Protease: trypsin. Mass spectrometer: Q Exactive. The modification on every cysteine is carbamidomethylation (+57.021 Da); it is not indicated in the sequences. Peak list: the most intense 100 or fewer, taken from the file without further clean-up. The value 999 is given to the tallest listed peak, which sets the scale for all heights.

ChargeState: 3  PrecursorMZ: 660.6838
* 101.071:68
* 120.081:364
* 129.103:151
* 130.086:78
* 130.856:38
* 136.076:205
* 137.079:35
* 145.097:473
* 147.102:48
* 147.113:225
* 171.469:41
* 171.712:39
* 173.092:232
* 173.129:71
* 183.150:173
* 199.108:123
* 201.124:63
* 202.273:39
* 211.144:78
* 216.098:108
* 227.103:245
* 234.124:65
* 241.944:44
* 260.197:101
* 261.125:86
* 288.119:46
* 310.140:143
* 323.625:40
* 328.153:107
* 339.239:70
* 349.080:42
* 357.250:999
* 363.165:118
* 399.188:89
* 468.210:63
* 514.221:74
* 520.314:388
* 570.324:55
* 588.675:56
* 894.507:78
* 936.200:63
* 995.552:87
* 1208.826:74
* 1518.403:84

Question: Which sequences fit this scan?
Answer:
* TADPETASLVTNFIYPLK - 0.99

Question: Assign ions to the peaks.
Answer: y3 (357.250), a2 (145.097), y4 (520.314), immonium F (120.081), int(PE) (227.103), b2 (173.092), y1 (147.113), immonium Y (136.076), int(PL-CO) (183.150), y1-H2O (129.103), int(PET-H2O) (310.140), int(PE-CO) (199.108), int(TNF) (363.165), int(TN) (216.098), int(PET) (328.153), y2 (260.197), int(PETA) (399.188), y8 (995.552), int(YP) (261.125), int(PL) (211.144), y1-NH3 (130.086), y7 (894.507), b5 (514.221), int(SL-CO) (173.129), y3-H2O (339.239), int(SL) (201.124), b3 (288.119), immonium Y+i (137.079)